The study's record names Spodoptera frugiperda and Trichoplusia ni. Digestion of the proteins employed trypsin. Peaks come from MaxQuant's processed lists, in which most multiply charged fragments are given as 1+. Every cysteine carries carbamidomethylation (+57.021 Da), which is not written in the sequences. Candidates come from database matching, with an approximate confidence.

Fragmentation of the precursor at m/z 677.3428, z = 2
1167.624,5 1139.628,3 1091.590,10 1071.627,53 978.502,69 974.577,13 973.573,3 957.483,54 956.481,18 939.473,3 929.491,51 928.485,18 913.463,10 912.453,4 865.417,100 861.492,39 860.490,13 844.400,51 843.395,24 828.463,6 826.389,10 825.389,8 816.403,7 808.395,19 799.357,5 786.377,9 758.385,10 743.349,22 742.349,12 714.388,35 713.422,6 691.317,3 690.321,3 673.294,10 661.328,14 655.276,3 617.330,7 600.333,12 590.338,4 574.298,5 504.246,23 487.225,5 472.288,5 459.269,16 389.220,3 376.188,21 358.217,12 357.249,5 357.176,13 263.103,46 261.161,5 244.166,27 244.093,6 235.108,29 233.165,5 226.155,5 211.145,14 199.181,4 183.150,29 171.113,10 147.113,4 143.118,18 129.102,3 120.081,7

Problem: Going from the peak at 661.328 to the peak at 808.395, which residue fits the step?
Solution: Spacing 147.067 -> phenylalanine (F), residue mass 147.068.

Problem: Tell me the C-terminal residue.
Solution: Arginine [R].

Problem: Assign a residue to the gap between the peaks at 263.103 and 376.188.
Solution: Gap 113.085: leucine or isoleucine (L/I), residue mass 113.084.

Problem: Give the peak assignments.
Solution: 120.08 [immonium F], 235.11 [a2], 263.10 [b2], 376.19 [b3], 459.27 [y4], 574.30 [y5], 661.33 [y6], 808.40 [y7], 865.42 [y8], 978.50 [y9], 1091.59 [y10]

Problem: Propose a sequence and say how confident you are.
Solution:
* DFIIGFSDLGNR | 99%

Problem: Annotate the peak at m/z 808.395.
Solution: The signal at m/z 808.395 is annotated y7: the last 7 residues (FSDLGNR), charge 1+.

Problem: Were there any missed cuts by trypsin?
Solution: It has none.